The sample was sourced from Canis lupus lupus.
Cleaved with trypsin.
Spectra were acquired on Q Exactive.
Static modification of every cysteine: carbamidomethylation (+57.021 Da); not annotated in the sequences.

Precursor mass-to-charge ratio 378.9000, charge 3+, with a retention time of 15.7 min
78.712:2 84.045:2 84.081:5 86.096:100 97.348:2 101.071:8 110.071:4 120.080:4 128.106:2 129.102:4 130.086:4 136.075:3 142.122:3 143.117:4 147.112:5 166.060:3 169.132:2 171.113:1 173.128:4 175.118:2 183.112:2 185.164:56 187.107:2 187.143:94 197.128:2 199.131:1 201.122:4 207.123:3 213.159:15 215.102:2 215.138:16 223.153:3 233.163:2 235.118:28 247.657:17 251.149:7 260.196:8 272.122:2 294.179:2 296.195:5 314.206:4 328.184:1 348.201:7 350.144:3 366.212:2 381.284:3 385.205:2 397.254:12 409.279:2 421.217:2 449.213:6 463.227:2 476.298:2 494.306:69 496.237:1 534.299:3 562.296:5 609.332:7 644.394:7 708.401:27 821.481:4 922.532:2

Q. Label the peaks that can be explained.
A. 84.08 = immonium K-NH3; 86.10 = immonium L/I; 110.07 = immonium H; 129.10 = y1-H2O; 130.09 = y1-NH3; 147.11 = y1; 173.13 = internal VT-CO; 183.11 = internal VT-H2O; 185.16 = a2; 187.11 = internal VD-CO; 187.14 = internal TI-CO; 197.13 = internal TI-H2O; 199.13 = y3^2; 201.12 = internal VT; 207.12 = internal PH-CO; 213.16 = b2; 215.10 = internal VD; 215.14 = internal TI; 223.15 = internal HI-CO; 235.12 = internal PH; 247.66 = y4^2; 251.15 = internal HI; 260.20 = y2; 296.20 = b3-H2O; 314.21 = b3; 328.18 = internal IVD; 348.20 = internal PHI; 350.14 = internal DPH; 397.25 = y3; 409.28 = b4-H2O; 449.21 = internal VDPH; 463.23 = internal DPHI; 476.30 = y4-H2O; 494.31 = y4; 609.33 = y5; 708.40 = y6; 821.48 = y7; 922.53 = y8

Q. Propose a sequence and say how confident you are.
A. LVTIVDPHIK (99%)

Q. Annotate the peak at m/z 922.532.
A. You are looking at y8 at m/z 922.532, which corresponds to the last 8 residues (TIVDPHIK), charge 1+.